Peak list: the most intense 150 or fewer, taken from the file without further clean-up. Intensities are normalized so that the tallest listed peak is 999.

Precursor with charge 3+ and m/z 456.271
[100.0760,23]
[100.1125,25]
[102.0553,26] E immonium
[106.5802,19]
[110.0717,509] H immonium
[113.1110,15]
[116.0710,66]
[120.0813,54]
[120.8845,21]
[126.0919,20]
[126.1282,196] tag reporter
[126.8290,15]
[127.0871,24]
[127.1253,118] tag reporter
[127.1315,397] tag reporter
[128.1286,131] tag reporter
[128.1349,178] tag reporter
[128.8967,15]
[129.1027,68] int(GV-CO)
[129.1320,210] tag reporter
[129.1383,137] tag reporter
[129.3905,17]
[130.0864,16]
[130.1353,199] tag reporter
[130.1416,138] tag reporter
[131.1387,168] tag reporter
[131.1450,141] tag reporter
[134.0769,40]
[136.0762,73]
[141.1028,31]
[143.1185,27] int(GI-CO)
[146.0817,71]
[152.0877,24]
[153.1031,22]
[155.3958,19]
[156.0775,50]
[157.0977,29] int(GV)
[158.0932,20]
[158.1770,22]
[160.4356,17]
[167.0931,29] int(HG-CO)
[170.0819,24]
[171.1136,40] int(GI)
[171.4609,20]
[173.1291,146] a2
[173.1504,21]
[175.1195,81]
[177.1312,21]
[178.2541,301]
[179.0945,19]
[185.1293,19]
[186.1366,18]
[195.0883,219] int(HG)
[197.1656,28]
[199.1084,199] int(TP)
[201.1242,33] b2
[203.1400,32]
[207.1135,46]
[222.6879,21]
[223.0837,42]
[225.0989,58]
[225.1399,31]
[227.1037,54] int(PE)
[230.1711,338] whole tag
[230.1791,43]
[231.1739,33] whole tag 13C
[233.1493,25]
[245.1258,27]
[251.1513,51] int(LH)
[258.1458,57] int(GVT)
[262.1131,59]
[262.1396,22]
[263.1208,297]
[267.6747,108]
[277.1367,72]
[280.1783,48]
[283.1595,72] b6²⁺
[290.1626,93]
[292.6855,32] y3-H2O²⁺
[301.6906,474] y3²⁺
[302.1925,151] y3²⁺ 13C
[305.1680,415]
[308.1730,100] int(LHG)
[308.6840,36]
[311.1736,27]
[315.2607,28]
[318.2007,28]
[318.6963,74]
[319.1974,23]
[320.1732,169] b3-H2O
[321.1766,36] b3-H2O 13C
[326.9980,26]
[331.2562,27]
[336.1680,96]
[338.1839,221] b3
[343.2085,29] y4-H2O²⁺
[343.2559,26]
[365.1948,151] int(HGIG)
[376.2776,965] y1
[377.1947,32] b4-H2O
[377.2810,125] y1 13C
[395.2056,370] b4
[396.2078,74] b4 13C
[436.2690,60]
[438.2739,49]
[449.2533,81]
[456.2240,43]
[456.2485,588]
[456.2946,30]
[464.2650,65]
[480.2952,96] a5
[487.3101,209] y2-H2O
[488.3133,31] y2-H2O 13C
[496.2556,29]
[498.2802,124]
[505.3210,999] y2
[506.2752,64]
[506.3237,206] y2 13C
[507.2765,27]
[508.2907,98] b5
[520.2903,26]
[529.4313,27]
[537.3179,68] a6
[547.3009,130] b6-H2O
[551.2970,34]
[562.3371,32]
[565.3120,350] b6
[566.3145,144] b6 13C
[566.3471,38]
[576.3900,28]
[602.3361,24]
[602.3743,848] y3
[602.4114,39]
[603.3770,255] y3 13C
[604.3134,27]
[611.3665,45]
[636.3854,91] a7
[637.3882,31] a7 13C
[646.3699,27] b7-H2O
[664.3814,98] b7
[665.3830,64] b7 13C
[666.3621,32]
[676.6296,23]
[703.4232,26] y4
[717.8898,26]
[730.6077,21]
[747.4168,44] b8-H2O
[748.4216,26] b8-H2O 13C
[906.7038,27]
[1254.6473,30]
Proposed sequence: SLHGIGVTPEK(+229.16)
Probability correct: 99%
Mods: a TMT 6/10/11-plex tag on K11
Molecular formula: C58[13C]4H104N15[15N]O18
Explained intensity: 69%
Cleavages seen: 9 of 10
Source protein: ATPase AAA-2 domain protein (Dhaf_0389, B8G1T3)
Protein positions: 48-58
Species: Desulfitobacterium hafniense
Measured neutral mass: 1365.791 Da
Residues the ladder does not order: S1-L2

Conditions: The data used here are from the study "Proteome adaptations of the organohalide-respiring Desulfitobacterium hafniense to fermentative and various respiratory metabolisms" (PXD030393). This one is from Desulfitobacterium hafniense DCB-2. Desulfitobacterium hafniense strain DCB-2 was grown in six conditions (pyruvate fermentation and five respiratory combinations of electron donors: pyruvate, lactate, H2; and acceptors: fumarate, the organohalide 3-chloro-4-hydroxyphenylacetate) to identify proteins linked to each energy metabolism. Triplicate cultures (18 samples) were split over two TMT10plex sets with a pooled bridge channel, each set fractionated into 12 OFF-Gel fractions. Experimental condition: strain: DCB-2; material: cells; extract: OFF-Gel peptide fraction; fraction: 08. Digestion was done with trypsin. Instrument: Orbitrap Fusion Lumos; fragmentation: HCD.